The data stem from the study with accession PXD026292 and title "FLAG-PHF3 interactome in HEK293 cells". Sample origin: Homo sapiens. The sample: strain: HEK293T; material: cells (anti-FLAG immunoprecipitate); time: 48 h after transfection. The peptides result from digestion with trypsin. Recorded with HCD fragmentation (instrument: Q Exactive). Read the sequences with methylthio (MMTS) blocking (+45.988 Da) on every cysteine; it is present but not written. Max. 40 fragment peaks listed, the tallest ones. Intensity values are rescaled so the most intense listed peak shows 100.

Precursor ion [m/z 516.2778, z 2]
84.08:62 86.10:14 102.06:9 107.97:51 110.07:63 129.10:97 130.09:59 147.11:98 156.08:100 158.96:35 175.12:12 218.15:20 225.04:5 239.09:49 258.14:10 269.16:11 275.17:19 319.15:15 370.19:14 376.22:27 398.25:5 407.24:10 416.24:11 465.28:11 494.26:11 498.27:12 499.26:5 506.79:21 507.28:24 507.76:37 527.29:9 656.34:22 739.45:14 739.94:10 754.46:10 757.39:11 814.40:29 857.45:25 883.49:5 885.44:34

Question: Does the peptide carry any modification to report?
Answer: The answer is no.

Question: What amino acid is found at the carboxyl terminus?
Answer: K, that is, lysine.

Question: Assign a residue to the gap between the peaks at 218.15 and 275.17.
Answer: The match is glycine (G): gap 57.02, residue mass 57.02.

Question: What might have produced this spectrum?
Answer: RLQEETGAK, probability 0.99

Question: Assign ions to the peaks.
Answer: 84.08: imm. K-NH3 | 86.10: imm. L/I | 102.06: imm. E | 129.10: y1-H2O | 130.09: y1-NH3 | 147.11: y1 | 218.15: y2 | 258.14: y3-NH3 | 275.17: y3 | 370.19: b6-H2O++ | 376.22: y4 | 507.28: parent-H2O++ | 507.76: parent-NH3++ | 527.29: b4 | 656.34: b5 | 757.39: b6 | 814.40: b7 | 857.45: a8 | 885.44: b8

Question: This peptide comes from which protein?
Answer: KH domain-containing, RNA-binding, signal transduction-associated protein 1 (KHDRBS1, Q07666), residues 186 to 194; it is shared, with other genes numbering 1.

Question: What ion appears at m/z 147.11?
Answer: Ion y1 is the peak at m/z 147.11: the last residue (K), charge 1+.